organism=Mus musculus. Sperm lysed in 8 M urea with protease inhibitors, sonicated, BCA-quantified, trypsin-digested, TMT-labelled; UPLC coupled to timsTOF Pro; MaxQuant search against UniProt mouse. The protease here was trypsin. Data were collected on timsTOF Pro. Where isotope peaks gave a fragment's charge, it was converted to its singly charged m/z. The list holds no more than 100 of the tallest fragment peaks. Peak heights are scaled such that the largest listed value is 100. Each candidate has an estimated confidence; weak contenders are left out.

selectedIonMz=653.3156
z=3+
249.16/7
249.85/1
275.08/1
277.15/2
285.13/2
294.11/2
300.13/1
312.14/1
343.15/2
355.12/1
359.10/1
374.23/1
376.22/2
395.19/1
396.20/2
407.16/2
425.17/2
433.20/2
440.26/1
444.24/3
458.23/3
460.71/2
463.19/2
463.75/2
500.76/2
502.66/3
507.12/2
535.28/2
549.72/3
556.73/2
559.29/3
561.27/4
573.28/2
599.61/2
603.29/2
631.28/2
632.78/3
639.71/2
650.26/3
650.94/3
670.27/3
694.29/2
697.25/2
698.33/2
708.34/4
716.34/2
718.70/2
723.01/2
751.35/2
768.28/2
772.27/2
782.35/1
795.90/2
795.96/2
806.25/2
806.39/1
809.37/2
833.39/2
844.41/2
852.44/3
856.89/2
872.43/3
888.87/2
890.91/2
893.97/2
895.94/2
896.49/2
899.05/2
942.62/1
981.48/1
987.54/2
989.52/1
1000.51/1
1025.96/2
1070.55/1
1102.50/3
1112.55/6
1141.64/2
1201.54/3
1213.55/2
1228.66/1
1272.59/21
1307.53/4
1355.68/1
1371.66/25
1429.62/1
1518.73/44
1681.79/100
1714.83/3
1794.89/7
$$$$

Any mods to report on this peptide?
Yes, specifically carbamidomethylation on C6.

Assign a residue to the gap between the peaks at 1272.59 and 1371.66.
The residue matching the gap of 99.07 is valine (V), residue mass 99.07.

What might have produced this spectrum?
1. YLYFVC(+57.02)NEPGRPWTR	confident

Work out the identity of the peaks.
249.16 a2, 277.15 b2, 444.24 y3-18, 559.29 y4, 561.27 y13^3, 751.35 y12-17^2, 833.39 b13-17^2, 852.44 y7-17, 981.48 y8-17, 1112.55 y9, 1272.59 y10, 1371.66 y11, 1518.73 y12, 1681.79 y13, 1794.89 y14